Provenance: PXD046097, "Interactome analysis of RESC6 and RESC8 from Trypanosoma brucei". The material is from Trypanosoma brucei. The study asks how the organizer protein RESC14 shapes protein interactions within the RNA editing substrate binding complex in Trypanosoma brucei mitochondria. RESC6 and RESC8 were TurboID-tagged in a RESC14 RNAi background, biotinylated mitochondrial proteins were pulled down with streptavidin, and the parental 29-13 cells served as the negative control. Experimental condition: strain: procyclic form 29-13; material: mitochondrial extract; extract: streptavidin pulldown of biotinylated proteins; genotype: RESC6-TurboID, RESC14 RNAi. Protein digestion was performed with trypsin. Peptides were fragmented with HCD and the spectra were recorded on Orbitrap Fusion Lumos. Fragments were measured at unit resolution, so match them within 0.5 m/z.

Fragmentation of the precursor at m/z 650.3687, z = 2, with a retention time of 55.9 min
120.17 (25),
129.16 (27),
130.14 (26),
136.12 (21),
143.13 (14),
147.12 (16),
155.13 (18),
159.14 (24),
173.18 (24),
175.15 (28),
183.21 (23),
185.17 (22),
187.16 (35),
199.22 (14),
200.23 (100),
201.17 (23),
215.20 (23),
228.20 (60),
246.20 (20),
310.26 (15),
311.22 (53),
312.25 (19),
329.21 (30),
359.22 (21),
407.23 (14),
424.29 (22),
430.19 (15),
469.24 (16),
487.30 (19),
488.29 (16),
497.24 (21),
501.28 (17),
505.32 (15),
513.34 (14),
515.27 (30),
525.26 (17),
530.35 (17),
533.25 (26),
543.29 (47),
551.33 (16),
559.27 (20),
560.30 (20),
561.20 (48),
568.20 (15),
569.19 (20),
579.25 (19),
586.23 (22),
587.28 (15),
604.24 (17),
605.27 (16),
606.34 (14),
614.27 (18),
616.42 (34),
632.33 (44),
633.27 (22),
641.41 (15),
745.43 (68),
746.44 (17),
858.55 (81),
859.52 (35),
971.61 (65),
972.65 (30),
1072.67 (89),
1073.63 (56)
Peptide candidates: {"NLTLLEQELAR": 0.99}
PTMs: none
Precursor error: +2.6 ppm
Share of listed intensity explained: 47%
Backbone bonds with an ion: 9 of 10
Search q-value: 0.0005
Species: Trypanosoma brucei
Observed mass: 1298.723 Da
Annotation:
120.17 (25) (none),
129.16 (27) (none),
130.14 (26) (none),
136.12 (21) (none),
143.13 (14) (none),
147.12 (16) (none),
155.13 (18) (none),
159.14 (24) (none),
173.18 (24) (none),
175.15 (28) (y1),
183.21 (23) (none),
185.17 (22) (none),
187.16 (35) (none),
199.22 (14) (none),
200.23 (100) (a2),
201.17 (23) (none),
215.20 (23) (none),
228.20 (60) (b2),
246.20 (20) (y2),
310.26 (15) (none),
311.22 (53) (b3-H2O),
312.25 (19) (none),
329.21 (30) (b3),
359.22 (21) (y3),
407.23 (14) (none),
424.29 (22) (b4-H2O),
430.19 (15) (none),
469.24 (16) (none),
487.30 (19) (none),
488.29 (16) (y4),
497.24 (21) (none),
501.28 (17) (none),
505.32 (15) (none),
513.34 (14) (none),
515.27 (30) (none),
525.26 (17) (none),
530.35 (17) (none),
533.25 (26) (none),
543.29 (47) (none),
551.33 (16) (none),
559.27 (20) (none),
560.30 (20) (none),
561.20 (48) (none),
568.20 (15) (none),
569.19 (20) (none),
579.25 (19) (none),
586.23 (22) (none),
587.28 (15) (none),
604.24 (17) (none),
605.27 (16) (none),
606.34 (14) (none),
614.27 (18) (none),
616.42 (34) (y5),
632.33 (44) (none),
633.27 (22) (none),
641.41 (15) (precursor-H2O^2),
745.43 (68) (y6),
746.44 (17) (y6 13C),
858.55 (81) (y7),
859.52 (35) (y7 13C),
971.61 (65) (y8),
972.65 (30) (y8 13C),
1072.67 (89) (y9),
1073.63 (56) (y9 13C)